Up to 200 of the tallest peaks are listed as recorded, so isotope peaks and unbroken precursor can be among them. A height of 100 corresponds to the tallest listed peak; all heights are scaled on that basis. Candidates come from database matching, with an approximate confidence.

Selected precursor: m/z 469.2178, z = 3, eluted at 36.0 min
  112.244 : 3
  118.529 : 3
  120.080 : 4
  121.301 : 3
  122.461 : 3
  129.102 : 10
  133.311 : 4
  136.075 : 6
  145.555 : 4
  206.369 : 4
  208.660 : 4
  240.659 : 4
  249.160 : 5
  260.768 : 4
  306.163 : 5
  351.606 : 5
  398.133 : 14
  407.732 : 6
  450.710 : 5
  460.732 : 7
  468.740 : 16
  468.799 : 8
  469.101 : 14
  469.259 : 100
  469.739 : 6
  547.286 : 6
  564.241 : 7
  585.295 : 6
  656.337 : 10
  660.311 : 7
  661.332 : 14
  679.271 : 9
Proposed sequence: LREGEAADEEMR
Assignment confidence: 0.45
Alternatives: IREGEAADEEMR (confidence 0.45)
Observed mass: 1404.632 Da
Peaks accounted for (best match): 306.16 y2; 564.24 y4; 679.27 y5; 585.30 b5; 656.34 b6

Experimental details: Origin (species): Arabidopsis thaliana. Recorded for this sample: material: leaf; extract: anti-GFP immunoprecipitate, on-bead tryptic digest. Proteins were cut into peptides with trypsin. Measurements were performed with LTQ Orbitrap as the instrument.